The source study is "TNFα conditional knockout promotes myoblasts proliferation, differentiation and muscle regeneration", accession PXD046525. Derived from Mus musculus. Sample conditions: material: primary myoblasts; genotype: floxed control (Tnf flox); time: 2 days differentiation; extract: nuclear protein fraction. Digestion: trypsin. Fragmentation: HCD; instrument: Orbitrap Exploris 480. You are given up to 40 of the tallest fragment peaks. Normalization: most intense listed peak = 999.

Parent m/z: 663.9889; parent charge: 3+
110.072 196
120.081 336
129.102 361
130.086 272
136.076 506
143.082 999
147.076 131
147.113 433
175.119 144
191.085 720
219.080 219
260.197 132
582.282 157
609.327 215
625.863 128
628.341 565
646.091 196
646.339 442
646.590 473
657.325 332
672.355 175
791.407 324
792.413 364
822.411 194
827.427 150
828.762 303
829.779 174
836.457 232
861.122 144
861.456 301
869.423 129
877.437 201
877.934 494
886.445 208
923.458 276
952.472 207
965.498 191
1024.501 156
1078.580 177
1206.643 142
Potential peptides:
1) SMQNWHQLENLSN(deam)FIK [very likely, 90%]
Calculated monoisotopic mass: 1988.9414 Da
Error: +1.7 ppm
Matched intensity: 43%
Bond coverage: 10 of 15
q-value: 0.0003
Species: Mus musculus
Interpreted peaks:
191.09  a2
877.93  y14-NH3++
147.11  y1
129.10  y1-H2O
120.08  imm(F)
130.09  y1-NH3
836.46  y7
219.08  b2
609.33  y5
886.45  y14++
877.44  y14-H2O++
110.07  imm(H)
822.41  y13++
965.50  y8
1078.58  y9
672.36  y11++
1206.64  y10
260.20  y2